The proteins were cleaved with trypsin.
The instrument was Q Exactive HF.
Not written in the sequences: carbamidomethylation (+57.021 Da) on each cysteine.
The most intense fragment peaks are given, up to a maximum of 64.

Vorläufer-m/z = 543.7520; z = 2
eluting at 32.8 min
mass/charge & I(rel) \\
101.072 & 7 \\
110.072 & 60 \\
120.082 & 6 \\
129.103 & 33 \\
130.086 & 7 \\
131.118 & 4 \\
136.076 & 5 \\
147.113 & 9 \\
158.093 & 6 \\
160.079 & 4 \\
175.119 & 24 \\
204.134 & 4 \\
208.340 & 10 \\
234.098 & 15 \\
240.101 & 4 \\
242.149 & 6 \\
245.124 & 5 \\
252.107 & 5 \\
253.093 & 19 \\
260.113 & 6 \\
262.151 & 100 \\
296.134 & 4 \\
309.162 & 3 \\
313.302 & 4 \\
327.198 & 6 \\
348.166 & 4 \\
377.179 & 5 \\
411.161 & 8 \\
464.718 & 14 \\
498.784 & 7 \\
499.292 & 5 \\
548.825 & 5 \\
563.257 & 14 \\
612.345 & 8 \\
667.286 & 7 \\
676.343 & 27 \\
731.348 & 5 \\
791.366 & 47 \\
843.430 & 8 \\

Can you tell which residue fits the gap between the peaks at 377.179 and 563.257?
Gap 186.078: tryptophan (W), residue mass 186.079.

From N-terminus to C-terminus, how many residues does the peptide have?
The peptide has 9 residues.

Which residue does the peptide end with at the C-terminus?
The residue is arginine (R).

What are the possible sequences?
GTHDLWDSR, 99%

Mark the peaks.
110.072: imm(H); 158.093: y1-NH3; 175.119: y1; 245.124: y2-NH3; 253.093: internal HD; 262.151: y2; 296.134: b3; 377.179: y3; 411.161: b4; 464.718: y7++; 563.257: y4; 676.343: y5; 791.366: y6

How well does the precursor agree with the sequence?
The error is +0.4 ppm, given a calculated m/z of 543.7518.

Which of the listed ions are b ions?
b3 and b4.

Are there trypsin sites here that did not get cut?
Count: 0.

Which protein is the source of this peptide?
1,4-alpha-glucan-branching enzyme (GBE1, Q04446), residues 317 to 325.